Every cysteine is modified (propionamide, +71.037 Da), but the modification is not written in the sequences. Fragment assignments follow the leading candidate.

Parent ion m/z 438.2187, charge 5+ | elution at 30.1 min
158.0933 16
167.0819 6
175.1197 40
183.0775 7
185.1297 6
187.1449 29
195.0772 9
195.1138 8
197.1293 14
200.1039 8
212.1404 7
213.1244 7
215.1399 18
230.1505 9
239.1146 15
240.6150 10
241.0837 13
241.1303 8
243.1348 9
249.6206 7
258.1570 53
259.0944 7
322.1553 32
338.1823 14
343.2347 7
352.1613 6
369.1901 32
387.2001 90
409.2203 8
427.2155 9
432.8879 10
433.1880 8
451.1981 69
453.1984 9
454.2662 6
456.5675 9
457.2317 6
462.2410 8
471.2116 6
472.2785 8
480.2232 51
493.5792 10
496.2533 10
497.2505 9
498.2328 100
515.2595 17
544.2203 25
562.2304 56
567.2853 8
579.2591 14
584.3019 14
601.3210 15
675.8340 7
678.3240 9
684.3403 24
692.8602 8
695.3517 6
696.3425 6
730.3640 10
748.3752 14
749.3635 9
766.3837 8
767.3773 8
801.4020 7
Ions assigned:
175.1197 y1 +R
322.1553 y2 +M(ox)
451.1981 y3 +E
579.2591 y4 +Q
230.1505 b2 +KT
343.2347 b3 +L
472.2785 b4 +E
601.3210 b5 +E
730.3640 b6 +E
801.4020 b7 +A
584.3019 b10++ +KTH
432.8879 b11+++ +E
684.3403 b12++ +A
456.5675 b12+++
748.3752 b13++ +Q
158.0933 y1-NH3
258.1570 y2-CH4SO
387.2001 y3-CH4SO
433.1880 y3-H2O
515.2595 y4-CH4SO
562.2304 y4-NH3
212.1404 b2-H2O
213.1244 b2-NH3
454.2662 b4-H2O
675.8340 b12-NH3++
496.2533 int. KTHE
Best candidate: KTLEEEAKTHEAQIQEM(ox)R
ID confidence: very likely
PTMs: oxidation on M17 | Calculated mass: 2186.0637 Da | Precursor error: -3.0 ppm | Explained intensity: 51% | From protein: Myosin-9 (MYH9, P35579) | Location: 1174-1191 | Observed mass: 2186.057 Da

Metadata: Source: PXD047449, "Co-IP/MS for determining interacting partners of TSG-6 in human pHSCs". The sample is from Homo sapiens. Sample details: material: primary hepatic stellate cells; treatment: vehicle (PBS); time: 2 h; extract: anti-His tag co-immunoprecipitation. The digestion used trypsin. Acquisition details: instrument Orbitrap Fusion, fragmentation HCD.